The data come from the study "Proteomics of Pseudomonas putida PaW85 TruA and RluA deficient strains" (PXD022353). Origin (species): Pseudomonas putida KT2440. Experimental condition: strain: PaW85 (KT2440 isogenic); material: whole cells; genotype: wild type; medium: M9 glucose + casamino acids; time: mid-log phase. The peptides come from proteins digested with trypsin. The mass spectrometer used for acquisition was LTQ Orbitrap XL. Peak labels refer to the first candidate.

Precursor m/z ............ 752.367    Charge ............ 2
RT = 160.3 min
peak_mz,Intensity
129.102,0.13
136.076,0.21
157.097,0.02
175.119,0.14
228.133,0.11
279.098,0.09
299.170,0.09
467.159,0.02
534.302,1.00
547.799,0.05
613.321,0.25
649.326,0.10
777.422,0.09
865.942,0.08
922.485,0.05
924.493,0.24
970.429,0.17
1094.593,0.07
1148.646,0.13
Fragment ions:
175.119  y1
534.302  y4
649.326  y5
777.422  y6
924.493  y7
1094.593  y9
547.799  y9++
613.321  y10++
279.098  b2
467.159  b4
970.429  b8
136.076  immonium Y
Assignment: YDMGLFKDPYVR, probability 0.99
Modified residues: none
Chemical formula: C70H102N16O19S
Explained intensity: 80%
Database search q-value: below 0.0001
Protein: Periplasmic beta-glucosidase (bglX, Q88N13)
Location: 349-360
Taxon: Pseudomonas putida
Order not shown by the fragments: Y1-D2, P9-V11